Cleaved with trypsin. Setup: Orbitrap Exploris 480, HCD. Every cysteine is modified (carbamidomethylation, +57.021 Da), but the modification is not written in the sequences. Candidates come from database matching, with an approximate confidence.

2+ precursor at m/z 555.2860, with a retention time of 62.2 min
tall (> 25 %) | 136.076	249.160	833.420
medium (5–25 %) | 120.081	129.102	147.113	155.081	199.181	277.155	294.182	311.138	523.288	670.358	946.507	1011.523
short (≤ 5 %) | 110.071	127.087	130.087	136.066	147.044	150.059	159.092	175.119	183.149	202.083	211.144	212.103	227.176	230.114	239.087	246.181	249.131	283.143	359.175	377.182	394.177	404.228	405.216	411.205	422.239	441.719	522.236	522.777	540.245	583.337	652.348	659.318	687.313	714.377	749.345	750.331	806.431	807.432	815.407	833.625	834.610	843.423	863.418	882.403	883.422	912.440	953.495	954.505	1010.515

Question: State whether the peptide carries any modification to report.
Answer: No, none to report.

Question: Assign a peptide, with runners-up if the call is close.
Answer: {"YLYFTQFK": 0.99}

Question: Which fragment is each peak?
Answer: 120.081 imm F; 129.102 y1-18; 130.087 y1-17; 136.076 imm Y; 147.113 y1; 212.103 internal-TQ-18; 230.114 internal-TQ; 249.160 a2; 277.155 b2; 283.143 internal-YF-28; 294.182 y2; 311.138 internal-YF; 359.175 internal-FTQ-18; 377.182 internal-FTQ; 404.228 y3-18; 405.216 y3-17; 422.239 y3; 523.288 y4; 540.245 internal-YFTQ; 652.348 y5-18; 670.358 y5; 815.407 y6-18; 833.420 y6; 946.507 y7

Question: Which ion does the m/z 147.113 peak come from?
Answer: It is y1 at m/z 147.113: the last residue (K), charge 1+.

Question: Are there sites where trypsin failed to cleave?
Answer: No, none.